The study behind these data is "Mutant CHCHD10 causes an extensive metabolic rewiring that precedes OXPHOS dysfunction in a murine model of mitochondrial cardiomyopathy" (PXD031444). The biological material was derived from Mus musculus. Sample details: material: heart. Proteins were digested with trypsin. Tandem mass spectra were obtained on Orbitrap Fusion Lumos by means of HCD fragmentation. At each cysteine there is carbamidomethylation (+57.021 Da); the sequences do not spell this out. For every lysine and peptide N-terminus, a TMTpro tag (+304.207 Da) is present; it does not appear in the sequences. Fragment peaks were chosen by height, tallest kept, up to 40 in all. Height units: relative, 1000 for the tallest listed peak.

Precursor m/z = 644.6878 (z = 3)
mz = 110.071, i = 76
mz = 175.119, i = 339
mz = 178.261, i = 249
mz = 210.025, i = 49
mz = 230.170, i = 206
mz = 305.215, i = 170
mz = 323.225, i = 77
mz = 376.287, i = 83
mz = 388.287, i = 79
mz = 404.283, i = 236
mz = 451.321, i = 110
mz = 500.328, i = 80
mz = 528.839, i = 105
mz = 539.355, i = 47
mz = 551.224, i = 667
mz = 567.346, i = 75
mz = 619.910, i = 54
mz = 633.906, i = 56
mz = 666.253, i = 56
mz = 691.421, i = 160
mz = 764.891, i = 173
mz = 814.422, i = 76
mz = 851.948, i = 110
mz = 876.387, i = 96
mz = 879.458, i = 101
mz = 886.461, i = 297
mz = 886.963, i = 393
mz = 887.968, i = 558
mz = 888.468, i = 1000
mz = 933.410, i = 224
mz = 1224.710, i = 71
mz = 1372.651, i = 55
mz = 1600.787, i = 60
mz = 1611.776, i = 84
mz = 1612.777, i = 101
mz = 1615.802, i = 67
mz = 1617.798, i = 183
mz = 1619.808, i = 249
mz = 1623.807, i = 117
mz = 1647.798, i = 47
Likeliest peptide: VYKGPLDCSER 99%
Modifications: only the fixed ones; Elemental formula: C72[13C]14H140N18[15N]4O25S; Calculated monoisotopic mass: 1931.0432 Da; Precursor mass error: -0.8 ppm; Intensity explained: 36%; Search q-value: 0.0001; Taxon: Mus musculus; Precursor neutral mass: 1931.042 Da; Residues whose order the peaks leave open: P5-L6, C8-E10
Fragment annotation: 175.119 (y1), 305.215 (intact tag), 376.287 (a1), 404.283 (b1), 500.328 (b3++), 528.839 (b4++), 539.355 (a2), 551.224 (y4), 567.346 (b2), 633.906 (b6++), 666.253 (y5), 691.421 (b7++), 764.891 (y10++), 876.387 (y7), 933.410 (y8)